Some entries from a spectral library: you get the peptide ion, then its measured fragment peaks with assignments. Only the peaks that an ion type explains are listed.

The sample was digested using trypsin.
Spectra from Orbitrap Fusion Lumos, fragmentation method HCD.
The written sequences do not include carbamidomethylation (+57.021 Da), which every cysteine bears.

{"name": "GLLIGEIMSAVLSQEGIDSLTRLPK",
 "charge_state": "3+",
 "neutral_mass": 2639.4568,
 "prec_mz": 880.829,
 "peaks": [[143.119, 79, "a2"], [171.113, 93, "b2"], [199.181, 73, "int(LL-CO)"], [227.176, 30, "int(LL)"], [244.165, 59, "y2"], [284.198, 434, "b3"], [300.156, 31, "int(IGE)"], [369.287, 44, "a4"], [397.282, 37, "b4"], [555.353, 30, "a6"], [583.344, 34, "b6"], [778.934, 35, "y14++"], [814.514, 41, "y7"], [828.469, 47, "y15++"], [863.986, 88, "y16++"], [875.156, 37, "precursor-NH3+++"], [907.507, 176, "y17++"], [973.029, 312, "y18++"], [1029.572, 236, "y19++"], [1094.093, 171, "y20++"], [1113.594, 41, "y21-H2O++"], [1114.094, 70, "y21-NH3++"], [1122.607, 1000, "y21++"], [1179.152, 320, "y22++"], [1228.691, 28, "y11"], [1235.678, 43, "y23++"], [1556.850, 42, "y14"]]}
Confidence: firm, 99%

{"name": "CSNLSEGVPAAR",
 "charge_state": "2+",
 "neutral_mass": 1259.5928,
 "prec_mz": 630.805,
 "peaks": [[133.044, 113, "a1"], [175.119, 39, "y1"], [220.075, 86, "a2"], [230.060, 44, "b2-H2O"], [248.071, 253, "b2"], [315.166, 35, "int(SNL)"], [317.194, 29, "y3"], [344.104, 92, "b3-H2O"], [362.114, 359, "b3"], [397.221, 26, "y4-NH3"], [414.247, 597, "y4"], [447.203, 85, "a4"], [457.191, 32, "b4-H2O"], [458.171, 37, "b4-NH3"], [475.199, 203, "b4"], [513.316, 55, "y5"], [570.338, 340, "y6"], [621.804, 72, "precursor-H2O++"], [622.294, 124, "precursor-NH3++"], [673.262, 26, "b6-H2O"], [699.383, 333, "y7"], [768.405, 39, "y8-H2O"], [786.414, 1000, "y8"], [899.501, 211, "y9"], [1013.539, 256, "y10"], [1100.573, 59, "y11"]]}
Confidence: firm, 99%